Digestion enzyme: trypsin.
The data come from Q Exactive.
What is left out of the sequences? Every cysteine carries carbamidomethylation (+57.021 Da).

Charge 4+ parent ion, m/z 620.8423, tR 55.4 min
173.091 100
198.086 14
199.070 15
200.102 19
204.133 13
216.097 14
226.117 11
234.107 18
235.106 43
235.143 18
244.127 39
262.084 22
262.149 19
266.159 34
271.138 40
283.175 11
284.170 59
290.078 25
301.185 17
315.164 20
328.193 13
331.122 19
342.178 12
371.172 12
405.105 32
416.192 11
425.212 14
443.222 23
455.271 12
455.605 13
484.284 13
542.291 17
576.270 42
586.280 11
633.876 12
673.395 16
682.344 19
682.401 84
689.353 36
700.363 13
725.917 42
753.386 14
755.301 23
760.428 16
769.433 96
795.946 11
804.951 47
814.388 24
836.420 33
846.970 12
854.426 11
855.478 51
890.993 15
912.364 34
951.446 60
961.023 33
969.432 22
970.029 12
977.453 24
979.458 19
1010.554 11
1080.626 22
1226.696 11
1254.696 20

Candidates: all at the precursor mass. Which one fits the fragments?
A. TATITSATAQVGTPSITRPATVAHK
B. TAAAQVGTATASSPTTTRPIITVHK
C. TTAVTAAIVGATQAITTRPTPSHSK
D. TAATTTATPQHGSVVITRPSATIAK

B = TAAAQVGTATASSPTTTRPIITVHK. Matched b and y ion counts: 2 for A, 17 for B, 2 for C and 2 for D.

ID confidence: 0.99
Ion assignments:
284.170: y2
484.284: y4
633.876: y11^2
682.401: y12^2
455.271: y12^3
725.917: y13^2
769.433: y14^2
804.951: y15^2
855.478: y16^2
890.993: y17^2
970.029: y19^2
173.091: b2
244.127: b3
315.164: b4
443.222: b5
542.291: b6
700.363: b8
266.159: y2-18
673.395: y12-18^2
760.428: y14-18^2
795.946: y15-18^2
846.970: y16-17^2
961.023: y19-18^2
1010.554: y20-18^2
226.117: b3-18
425.212: b5-18
682.344: b8-18
753.386: b9-18
854.426: b10-18
200.102: internal AQ
271.138: internal AAQ
342.178: internal AAAQ
455.605: y12^3 M+1